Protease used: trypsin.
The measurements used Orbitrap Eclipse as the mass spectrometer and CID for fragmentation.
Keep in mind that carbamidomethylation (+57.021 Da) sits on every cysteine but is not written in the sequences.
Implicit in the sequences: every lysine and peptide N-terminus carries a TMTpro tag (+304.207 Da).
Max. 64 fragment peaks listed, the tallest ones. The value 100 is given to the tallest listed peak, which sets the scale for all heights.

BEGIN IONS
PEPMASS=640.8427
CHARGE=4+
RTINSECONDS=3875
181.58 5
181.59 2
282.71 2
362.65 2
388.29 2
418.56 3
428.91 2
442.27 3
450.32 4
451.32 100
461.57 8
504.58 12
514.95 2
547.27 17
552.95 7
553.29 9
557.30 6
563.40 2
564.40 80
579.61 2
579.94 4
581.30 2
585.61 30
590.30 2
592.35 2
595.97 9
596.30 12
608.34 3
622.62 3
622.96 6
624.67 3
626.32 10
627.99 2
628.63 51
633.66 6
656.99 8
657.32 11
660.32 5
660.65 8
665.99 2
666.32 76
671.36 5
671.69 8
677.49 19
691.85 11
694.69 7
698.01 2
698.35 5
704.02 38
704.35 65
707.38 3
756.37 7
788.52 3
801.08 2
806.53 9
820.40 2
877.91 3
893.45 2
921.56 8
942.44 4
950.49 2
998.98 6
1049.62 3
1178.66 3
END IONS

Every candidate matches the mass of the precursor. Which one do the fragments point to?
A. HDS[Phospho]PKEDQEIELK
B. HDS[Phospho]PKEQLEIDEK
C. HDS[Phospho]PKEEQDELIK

C fits best.

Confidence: 99%
Marked peaks: [(282.71, "y2++"), (362.65, "b3++"), (418.56, "b5+++"), (442.27, "b1+"), (451.32, "y1+"), (461.57, "b6+++"), (504.58, "b7+++"), (547.27, "b8+++"), (557.30, "b2+"), (564.40, "y2+"), (585.61, "b9+++"), (626.32, "b3-H3PO4+"), (628.63, "b10+++"), (666.32, "b11+++"), (677.49, "y3+"), (691.85, "b6++"), (704.02, "b12+++"), (704.35, "b12+++ isotope"), (707.38, "b7-H3PO4++"), (756.37, "b7++"), (788.52, "y4-H2O+"), (806.53, "y4+"), (820.40, "b8++"), (877.91, "b9++"), (893.45, "b10-H3PO4++"), (921.56, "y5+"), (942.44, "b10++"), (998.98, "b11++"), (1049.62, "y6+"), (1178.66, "y7+")]